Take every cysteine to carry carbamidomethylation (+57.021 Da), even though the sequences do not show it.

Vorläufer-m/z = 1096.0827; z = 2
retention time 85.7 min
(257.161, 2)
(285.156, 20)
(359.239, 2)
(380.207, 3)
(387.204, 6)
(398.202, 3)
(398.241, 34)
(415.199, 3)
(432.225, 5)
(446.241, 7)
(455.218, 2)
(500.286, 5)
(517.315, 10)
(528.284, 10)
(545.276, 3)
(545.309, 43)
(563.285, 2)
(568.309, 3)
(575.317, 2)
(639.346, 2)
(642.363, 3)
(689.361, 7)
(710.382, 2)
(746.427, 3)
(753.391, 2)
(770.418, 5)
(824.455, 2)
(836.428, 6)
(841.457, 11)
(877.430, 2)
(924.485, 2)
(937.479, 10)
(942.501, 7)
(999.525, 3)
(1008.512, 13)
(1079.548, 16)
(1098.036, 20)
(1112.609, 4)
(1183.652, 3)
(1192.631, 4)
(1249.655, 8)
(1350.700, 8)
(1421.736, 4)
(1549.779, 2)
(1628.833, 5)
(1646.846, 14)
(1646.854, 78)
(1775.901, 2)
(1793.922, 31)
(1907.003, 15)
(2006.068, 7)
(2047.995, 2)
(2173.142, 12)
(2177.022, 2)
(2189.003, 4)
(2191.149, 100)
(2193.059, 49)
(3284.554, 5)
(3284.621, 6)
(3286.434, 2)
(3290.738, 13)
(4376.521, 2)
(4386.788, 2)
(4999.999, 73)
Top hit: NAVLFPQATGLAATFNTDLAR [0.99]
PTMs: none
Chemical formula: C98H155N27O30
Intensity explained: 57%
Cleavages seen: 16 of 20
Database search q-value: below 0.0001
Assigned peaks: 257.16 -> a3, 285.16 -> b3, 359.24 -> y3, 398.20 -> int. PQAT, 398.24 -> b4, 517.32 -> a5, 528.28 -> b5-17, 545.31 -> b5, 568.31 -> int. PQATGL, 575.32 -> y5, 642.36 -> b6, 689.36 -> y6, 753.39 -> b7-17, 770.42 -> b7, 836.43 -> y7, 841.46 -> b8, 924.49 -> b9-18, 937.48 -> y8, 942.50 -> b9, 999.53 -> b10, 1008.51 -> y9, 1079.55 -> y10, 1112.61 -> b11, 1183.65 -> b12, 1192.63 -> y11, 1249.66 -> y12, 1350.70 -> y13, 1421.74 -> y14, 1628.83 -> y16-18, 1646.85 -> y16, 1775.90 -> y17-18, 1793.92 -> y17, 1907.00 -> y18, 2006.07 -> y19, 2191.15 -> precursor

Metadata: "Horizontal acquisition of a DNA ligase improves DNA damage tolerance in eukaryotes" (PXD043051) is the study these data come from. Biological source: Adineta vaga. Conditions of this sample: material: whole animal soluble protein extract. Digestion enzyme: trypsin. Spectra from timsTOF Pro.